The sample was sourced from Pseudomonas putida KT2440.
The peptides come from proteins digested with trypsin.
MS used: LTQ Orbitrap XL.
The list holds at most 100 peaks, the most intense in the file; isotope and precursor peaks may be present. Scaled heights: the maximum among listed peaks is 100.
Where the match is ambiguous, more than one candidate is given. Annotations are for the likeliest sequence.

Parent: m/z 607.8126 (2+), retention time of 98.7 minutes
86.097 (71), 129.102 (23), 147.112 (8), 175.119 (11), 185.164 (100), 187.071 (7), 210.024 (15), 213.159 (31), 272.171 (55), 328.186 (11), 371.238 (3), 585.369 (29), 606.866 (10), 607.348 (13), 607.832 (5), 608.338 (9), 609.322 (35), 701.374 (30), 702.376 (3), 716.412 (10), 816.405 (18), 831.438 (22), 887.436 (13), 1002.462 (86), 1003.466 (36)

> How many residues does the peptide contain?
Residues: 11.

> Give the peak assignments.
175.119 y1 +R
272.171 y2 +P
371.238 y3 +V
701.374 y6 +GC[+57.0215]I
816.405 y7 +D
887.436 y8 +A
1002.462 y9 +D
213.159 b2 +LV
328.186 b3 +D
185.164 a2
187.071 int. DA
86.097 L/I immonium
702.376 y6 isotope
1003.466 y9 isotope

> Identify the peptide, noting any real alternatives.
{"LVDADGC[+57.0215]IVPR": "confident"}

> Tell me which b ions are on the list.
b2 and b3.